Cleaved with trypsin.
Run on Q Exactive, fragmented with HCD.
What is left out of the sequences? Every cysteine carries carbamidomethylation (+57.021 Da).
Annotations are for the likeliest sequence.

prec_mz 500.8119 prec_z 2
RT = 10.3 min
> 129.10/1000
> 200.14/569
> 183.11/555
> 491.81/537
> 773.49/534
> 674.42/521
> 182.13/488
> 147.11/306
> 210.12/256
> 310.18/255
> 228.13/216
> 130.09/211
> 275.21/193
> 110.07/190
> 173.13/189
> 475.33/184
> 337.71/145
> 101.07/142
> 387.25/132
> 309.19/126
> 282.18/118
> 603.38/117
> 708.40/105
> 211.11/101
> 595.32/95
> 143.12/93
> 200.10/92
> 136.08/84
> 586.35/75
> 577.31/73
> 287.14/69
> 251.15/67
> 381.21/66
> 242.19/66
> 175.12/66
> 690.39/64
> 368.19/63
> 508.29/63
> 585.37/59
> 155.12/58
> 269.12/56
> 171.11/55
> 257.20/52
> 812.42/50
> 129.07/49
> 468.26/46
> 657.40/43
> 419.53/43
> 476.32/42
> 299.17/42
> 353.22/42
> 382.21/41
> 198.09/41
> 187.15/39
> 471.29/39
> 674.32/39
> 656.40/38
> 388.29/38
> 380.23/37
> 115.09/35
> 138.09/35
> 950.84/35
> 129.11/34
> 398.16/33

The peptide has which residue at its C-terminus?
Lysine [K].

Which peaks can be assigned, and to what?
147.11 -> y1 | 275.21 -> y2 | 388.29 -> y3 | 475.33 -> y4 | 603.38 -> y5 | 674.42 -> y6 | 337.71 -> y6^2 | 773.49 -> y7 | 387.25 -> y7^2 | 228.13 -> b2 | 129.10 -> y1-H2O | 130.09 -> y1-NH3 | 257.20 -> y2-H2O | 585.37 -> y5-H2O | 586.35 -> y5-NH3 | 210.12 -> b2-H2O | 211.11 -> b2-NH3 | 309.19 -> b3-H2O | 310.18 -> b3-NH3 | 380.23 -> b4-H2O | 381.21 -> b4-NH3 | 508.29 -> b5-H2O | 595.32 -> b6-H2O | 708.40 -> b7-H2O | 101.07 -> a1 | 200.14 -> a2 | 491.81 -> precursor-H2O^2 | 143.12 -> int. VA-CO | 171.11 -> int. VA | 200.10 -> int. AQ | 242.19 -> int. LK | 269.12 -> int. AQS-H2O | 287.14 -> int. AQS | 299.17 -> int. VAQ

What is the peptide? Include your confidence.
QVVAQSLKK
Estimated probability: 0.99
Lower-ranked matches: nothing close

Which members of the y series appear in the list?
y1, y2, y3, y4, y5, y6 and y7.

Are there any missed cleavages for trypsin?
The missed-cleavage count is 1, with no cut after K8.